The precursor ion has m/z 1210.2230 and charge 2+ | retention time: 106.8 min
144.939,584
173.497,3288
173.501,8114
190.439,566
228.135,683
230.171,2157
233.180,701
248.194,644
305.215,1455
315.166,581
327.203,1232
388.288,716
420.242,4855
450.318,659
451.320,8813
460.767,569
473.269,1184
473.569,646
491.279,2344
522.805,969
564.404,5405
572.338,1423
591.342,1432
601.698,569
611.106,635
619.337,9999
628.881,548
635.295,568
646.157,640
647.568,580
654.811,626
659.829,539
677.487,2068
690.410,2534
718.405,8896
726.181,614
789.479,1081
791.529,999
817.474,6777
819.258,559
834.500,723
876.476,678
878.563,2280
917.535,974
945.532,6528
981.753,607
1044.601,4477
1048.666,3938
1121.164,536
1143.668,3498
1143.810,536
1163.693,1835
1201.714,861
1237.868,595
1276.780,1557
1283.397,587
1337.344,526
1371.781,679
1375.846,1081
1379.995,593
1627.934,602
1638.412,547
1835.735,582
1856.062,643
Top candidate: (+304.21)-DAQVVQVVLDGLSNILK(+304.21)
Confidence: confident
Mods: a TMTpro tag on the N-terminus and a TMTpro tag on K17
Formula: C96[13C]14H189N23[15N]4O32
Monoisotopic mass: 2418.4343 Da
Mass error: -1.2 ppm
Explained intensity: 72%
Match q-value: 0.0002
Protein: Karyopherin subunit alpha 4 (Kpna4, F7FQB8)
Residues: 524-540
Measured neutral mass: 2418.431 Da
Ions assigned: 619.337 b3, 718.405 b4, 451.320 y1, 817.474 b5, 945.532 b6, 564.404 y2, 420.242 b1, 1044.601 b7, 1048.666 y7, 1143.668 b8, 690.410 a4, 491.279 b2, 878.563 y5, 677.487 y3, 1163.693 y8, 1276.780 y9, 305.215 tag ion, 591.342 a3, 327.203 internal-QVV, 473.269 b2-H2O, 789.479 a5, 1375.846 y10, 791.529 y4, 917.535 a6, 1201.714 precursor-NH3^2, 228.135 internal-QV, 1371.781 b10, 315.166 internal-LSN

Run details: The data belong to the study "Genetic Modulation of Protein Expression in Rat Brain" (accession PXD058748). The sample derives from Rattus norvegicus. Sample details: material: whole brain. Proteins were cut into peptides with trypsin. Instrument: Orbitrap Fusion, HCD.